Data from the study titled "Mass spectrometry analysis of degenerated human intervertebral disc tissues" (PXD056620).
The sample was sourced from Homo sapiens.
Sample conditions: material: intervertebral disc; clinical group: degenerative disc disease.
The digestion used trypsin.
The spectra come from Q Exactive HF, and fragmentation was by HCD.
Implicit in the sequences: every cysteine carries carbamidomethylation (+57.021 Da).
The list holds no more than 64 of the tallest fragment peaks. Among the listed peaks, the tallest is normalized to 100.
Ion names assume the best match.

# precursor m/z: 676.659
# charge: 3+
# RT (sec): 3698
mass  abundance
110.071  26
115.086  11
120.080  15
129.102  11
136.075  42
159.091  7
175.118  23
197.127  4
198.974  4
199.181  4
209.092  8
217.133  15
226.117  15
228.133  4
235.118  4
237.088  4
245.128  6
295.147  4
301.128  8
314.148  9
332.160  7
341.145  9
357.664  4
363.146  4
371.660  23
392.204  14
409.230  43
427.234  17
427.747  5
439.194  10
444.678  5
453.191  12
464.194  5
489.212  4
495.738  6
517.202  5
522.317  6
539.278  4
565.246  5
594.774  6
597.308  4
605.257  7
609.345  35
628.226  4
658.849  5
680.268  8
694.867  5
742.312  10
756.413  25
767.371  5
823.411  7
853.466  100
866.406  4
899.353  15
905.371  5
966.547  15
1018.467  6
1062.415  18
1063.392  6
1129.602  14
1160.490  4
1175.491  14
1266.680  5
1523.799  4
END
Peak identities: Imm-H = 110.071; Imm-F = 120.080; Imm-Y = 136.075; y1 = 175.118; internal PF-CO = 217.133; internal PQ = 226.117; internal PH = 235.118; b2-H2O = 237.088; internal PF = 245.128; y2-NH3 = 295.147; internal YH = 301.128; internal PFS-H2O = 314.148; internal PFS = 332.160; internal PQD = 341.145; y3-NH3 = 392.204; y3 = 409.230; y7++ = 427.234; internal YHY = 464.194; internal DTYH = 517.202; y4 = 522.317; internal PQDTY = 605.257; y5 = 609.345; internal PQDTYH = 742.312; y6 = 756.413; y13++ = 823.411; y7 = 853.466; b7 = 899.353; y8 = 966.547; b8 = 1062.415; y9 = 1129.602; b9 = 1175.491; y10 = 1266.680
Top candidate: [+27.9949]-EPQDTYHYLPFSLPHR
ID confidence: probable
Share of listed intensity explained: 73%
Bond coverage: 10 of 15
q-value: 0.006
From protein: Clusterin (CLU, P10909)
Order not shown by the fragments: E1-Q3, D4-Y6, P14-H15